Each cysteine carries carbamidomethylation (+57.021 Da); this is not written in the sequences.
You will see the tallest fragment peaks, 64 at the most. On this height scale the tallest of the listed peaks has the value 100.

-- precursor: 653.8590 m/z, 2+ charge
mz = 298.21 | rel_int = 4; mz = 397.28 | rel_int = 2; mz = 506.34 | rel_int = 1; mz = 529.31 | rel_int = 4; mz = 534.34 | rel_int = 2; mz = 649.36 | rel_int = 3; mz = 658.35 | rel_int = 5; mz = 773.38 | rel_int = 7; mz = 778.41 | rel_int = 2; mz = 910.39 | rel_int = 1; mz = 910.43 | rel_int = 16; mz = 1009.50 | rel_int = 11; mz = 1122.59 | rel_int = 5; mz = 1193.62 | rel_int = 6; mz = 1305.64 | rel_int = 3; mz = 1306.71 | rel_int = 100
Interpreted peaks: b3 at 298.21 | b4 at 397.28 | a5 at 506.34 | y5 at 529.31 | b5 at 534.34 | b6 at 649.36 | y6 at 658.35 | y7 at 773.38 | b7 at 778.41 | y8 at 910.43 | y9 at 1009.50 | y10 at 1122.59 | y11 at 1193.62 | precursor at 1306.71
Peptide matches:
1. IAIVHDEPGVTR: 99%
Elemental formula: C57H95N17O18 | Precursor error: -0.5 ppm | Bonds covered: 7 of 11 | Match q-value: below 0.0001 | Source protein: GTPase Der (der, B2UMV5) | Order taken from the database: P8-R12

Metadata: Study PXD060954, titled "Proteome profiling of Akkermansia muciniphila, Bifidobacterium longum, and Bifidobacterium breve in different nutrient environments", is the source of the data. Taxon: Akkermansia muciniphila ATCC BAA-835. Cell pellets lysed in 8 M urea, reduced, FASP alkylation and trypsin digestion, C18 ZipTip desalting; nanoElute C18 (25 cm Aurora) separation on a timsTOF Pro in positive DDA-PASEF mode; spectral counting (NSAF) quantification. Experimental condition: strain: ATCC BAA-835; treatment: monoculture; medium: BHI base medium; material: cell pellet; time: 24 h. Protein digestion was performed with trypsin. MS instrument: timsTOF Pro.